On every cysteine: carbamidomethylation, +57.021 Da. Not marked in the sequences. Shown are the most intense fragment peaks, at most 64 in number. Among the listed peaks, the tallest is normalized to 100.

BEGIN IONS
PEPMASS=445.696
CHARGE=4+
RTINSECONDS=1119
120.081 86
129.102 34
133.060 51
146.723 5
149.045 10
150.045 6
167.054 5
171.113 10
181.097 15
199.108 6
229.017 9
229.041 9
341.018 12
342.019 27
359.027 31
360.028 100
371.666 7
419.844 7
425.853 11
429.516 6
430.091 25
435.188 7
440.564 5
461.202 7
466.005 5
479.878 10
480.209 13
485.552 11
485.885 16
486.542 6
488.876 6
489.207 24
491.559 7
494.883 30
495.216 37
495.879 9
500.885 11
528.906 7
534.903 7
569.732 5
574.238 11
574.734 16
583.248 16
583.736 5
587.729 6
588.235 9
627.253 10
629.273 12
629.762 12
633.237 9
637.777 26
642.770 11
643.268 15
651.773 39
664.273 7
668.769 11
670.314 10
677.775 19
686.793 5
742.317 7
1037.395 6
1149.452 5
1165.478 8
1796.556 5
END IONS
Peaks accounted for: 120.081 -> immonium F, 133.060 -> y1, 651.773 -> b11(2+), 583.248 -> b10(2+), 574.734 -> b10-NH3(2+), 643.268 -> b11-H2O(2+) iso1, 500.885 -> b13(3+), 642.770 -> b11-H2O(2+), 574.238 -> b10-H2O(2+), 670.314 -> b6, 1165.478 -> b10, 461.202 -> y4-NH3, 742.317 -> b13-NH3(2+)
Suggested sequence: KTDTSHHDQDHPTFN (prob. 90%)
Modified residues: none
Calculated monoisotopic mass: 1778.7608 Da
Explained intensity: 30%
Backbone bonds with an ion: 5 of 14
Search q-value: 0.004
Source protein: Alpha-1-antitrypsin (SERPINA1, P01009)
Location: 34-48
Species: Homo sapiens
Residues the ladder does not order: K1-H6, H7-D10, P12-T13

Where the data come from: Derived from Homo sapiens. Recorded for this sample: material: frontal cortex; clinical group: Alzheimer's disease. Digestion was done with Lys-N. Spectra were recorded on Orbitrap Eclipse using HCD fragmentation.